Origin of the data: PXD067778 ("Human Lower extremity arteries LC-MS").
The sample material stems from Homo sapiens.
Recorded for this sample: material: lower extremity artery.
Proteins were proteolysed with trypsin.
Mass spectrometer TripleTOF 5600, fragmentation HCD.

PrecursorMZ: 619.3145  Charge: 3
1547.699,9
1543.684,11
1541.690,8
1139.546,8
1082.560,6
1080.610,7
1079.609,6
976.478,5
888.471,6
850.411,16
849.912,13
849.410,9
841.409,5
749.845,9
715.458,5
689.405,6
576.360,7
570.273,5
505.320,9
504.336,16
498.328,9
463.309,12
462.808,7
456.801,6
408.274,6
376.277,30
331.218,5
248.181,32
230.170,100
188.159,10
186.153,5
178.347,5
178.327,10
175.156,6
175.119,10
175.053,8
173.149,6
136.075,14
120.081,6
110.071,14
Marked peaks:
| m/z | ion |
|---|---|
| 120.081 | imm(F) |
| 136.075 | imm(Y) |
| 230.170 | intact tag |
| 331.218 | b1 |
| 376.277 | y1 |
| 463.309 | y2 |
Leading candidate: [TMT6plex]-TFTC[Carbamidomethyl]TAAYPESK[TMT6plex], carrying a sodium ion in place of a proton (+21.982 Da) at an undetermined site
How sure: low
Measured neutral mass: 1854.922 Da